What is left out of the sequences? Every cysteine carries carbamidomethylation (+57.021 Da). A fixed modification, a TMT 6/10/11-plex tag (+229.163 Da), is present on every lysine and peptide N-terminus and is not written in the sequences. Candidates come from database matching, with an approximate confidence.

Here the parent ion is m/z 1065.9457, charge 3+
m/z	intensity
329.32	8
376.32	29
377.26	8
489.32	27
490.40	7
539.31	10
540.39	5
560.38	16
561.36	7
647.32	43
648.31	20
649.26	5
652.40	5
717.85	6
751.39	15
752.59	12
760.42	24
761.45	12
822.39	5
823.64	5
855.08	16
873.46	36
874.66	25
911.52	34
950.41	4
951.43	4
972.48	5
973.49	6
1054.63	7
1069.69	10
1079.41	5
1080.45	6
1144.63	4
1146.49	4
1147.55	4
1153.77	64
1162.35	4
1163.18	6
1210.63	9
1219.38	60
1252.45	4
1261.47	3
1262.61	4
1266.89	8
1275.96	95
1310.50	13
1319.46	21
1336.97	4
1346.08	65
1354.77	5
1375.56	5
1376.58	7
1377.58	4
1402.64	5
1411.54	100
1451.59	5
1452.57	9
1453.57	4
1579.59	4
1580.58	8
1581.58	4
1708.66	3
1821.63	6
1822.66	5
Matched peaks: 647.32 = y4+ | 873.46 = y6+ | 911.52 = b15++ | 376.32 = y1+ | 489.32 = y2+ | 874.66 = y6+ isotope | 760.42 = y5+ | 648.31 = y4+ isotope | 560.38 = y3+ | 751.39 = b5+ | 761.45 = y5+ isotope | 539.31 = b3+ | 329.32 = b1+ | 377.26 = y1+ isotope | 490.40 = y2+ isotope | 561.36 = y3+ isotope | 1375.56 = y11+ | 1079.41 = b8+ | 822.39 = b6+ | 1451.59 = b12+ | 972.48 = y7+ | 652.40 = b4+ | 950.41 = b7+ | 1162.35 = b20++ | 1146.49 = y9+
Hits:
  VPILVAQEGDSLQQLNDSSVIISALK [0.99]
Chemical formula: C136[13C]8H245N33[15N]2O45
Matched intensity: 37%
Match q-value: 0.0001
Protein match: Prostaglandin E synthase 2 (Ptges2, Q8BWM0)
Species: Mus musculus
Residues whose order the peaks leave open: P2-I3, G9-L12, Q13-L15, N16-D17

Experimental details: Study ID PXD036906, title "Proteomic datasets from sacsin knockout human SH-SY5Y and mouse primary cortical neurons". The sample analysed here came from Mus musculus. Cleavage enzyme: trypsin. Fragmentation technique: CID. Fragments were measured at unit resolution, so match them within 0.5 m/z.